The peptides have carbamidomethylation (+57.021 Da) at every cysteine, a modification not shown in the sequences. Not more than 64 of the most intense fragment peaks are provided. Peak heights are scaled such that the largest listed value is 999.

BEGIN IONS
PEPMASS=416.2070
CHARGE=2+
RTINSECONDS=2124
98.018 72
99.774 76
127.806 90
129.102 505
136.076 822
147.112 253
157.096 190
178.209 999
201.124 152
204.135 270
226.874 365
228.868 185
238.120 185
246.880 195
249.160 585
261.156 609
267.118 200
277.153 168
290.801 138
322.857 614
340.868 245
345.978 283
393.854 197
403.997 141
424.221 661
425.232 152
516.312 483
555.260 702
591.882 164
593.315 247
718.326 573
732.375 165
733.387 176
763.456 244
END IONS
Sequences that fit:
1. IYMYGGK - 99%
PTMs: none | Calculated mass: 830.3997 Da | Share of listed intensity explained: 46% | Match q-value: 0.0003 | Order not fixed by the main ion series: none
Fragment ions:
| m/z | ion |
|---|---|
| 136.076 | Imm-Y |
| 555.260 | y(5) |
| 424.221 | y(4) |
| 261.156 | y(3) |
| 249.160 | a(2) |
| 718.326 | y(6) |
| 129.102 | y(1)-H2O |
| 204.135 | y(2) |
| 147.112 | y(1) |
| 277.153 | b(2) |

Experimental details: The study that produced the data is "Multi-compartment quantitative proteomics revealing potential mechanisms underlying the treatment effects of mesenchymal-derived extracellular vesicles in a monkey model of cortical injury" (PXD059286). The sample was taken from Macaca mulatta. Sample conditions: material: depleted plasma; health: cortical injury of primary motor cortex; time: 14 days after injury (before second infusion). The proteins were cleaved with trypsin. The spectra come from Orbitrap Fusion Lumos, and fragmentation was by HCD.